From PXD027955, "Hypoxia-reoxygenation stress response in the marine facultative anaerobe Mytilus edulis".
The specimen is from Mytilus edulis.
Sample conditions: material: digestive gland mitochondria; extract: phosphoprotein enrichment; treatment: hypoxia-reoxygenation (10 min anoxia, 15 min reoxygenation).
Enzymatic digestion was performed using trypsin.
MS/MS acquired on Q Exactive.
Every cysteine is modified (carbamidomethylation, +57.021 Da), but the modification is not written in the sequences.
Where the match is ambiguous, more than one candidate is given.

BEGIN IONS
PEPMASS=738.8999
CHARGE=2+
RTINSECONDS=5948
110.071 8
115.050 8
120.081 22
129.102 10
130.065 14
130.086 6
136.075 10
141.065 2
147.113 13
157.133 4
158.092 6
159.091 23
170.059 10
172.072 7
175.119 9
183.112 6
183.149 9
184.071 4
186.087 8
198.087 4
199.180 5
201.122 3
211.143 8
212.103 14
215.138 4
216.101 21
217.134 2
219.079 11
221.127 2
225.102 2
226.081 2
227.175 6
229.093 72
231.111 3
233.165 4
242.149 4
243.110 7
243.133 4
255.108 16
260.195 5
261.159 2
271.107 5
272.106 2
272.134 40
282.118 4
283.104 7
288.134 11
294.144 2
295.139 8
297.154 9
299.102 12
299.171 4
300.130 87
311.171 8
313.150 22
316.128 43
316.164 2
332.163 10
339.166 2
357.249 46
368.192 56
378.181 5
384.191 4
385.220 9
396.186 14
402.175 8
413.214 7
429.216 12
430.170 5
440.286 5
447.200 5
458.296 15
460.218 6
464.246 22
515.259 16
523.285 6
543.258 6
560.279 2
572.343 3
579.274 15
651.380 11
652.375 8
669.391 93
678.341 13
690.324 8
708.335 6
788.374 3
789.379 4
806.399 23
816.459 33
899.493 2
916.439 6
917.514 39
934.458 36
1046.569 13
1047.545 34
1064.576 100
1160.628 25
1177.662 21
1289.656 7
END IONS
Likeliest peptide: GGNAIFTFPNTPIK, probability 0.99
Modified residues: none; Molecular formula: C69H105N17O19; Monoisotopic mass: 1475.7773 Da; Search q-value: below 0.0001; Organism: Mytilus edulis; Order taken from the database: none
Marked peaks: b2 at 115.050 | imm. F at 120.081 | y1-H2O at 129.102 | y1-NH3 at 130.086 | y1 at 147.113 | int(NA-CO) at 158.092 | int(GN) at 172.072 | int(PI-CO) at 183.149 | int(NA) at 186.087 | int(PI) at 211.143 | int(PN) at 212.103 | b3 at 229.093 | int(IF-CO) at 233.165 | int(GNA) at 243.110 | y2 at 260.195 | int(IF) at 261.159 | a4 at 272.134 | b4-H2O at 282.118 | b4-NH3 at 283.104 | int(PNT-H2O) at 295.139 | int(NAI) at 299.171 | b4 at 300.130 | int(PNT) at 313.150 | y3 at 357.249 | a5 at 385.220 | b5-NH3 at 396.186 | b5 at 413.214 | y4-H2O at 440.286 | y4 at 458.296 | int(TFPN) at 460.218 | int(PNTPI) at 523.285 | b6-NH3 at 543.258 | b6 at 560.279 | y5 at 572.343 | y6-H2O at 651.380 | y6 at 669.391 | y7 at 816.459 | y8-H2O at 899.493 | y8 at 917.514 | y9-H2O at 1046.569 | y9-NH3 at 1047.545 | y9 at 1064.576 | y10-NH3 at 1160.628 | y10 at 1177.662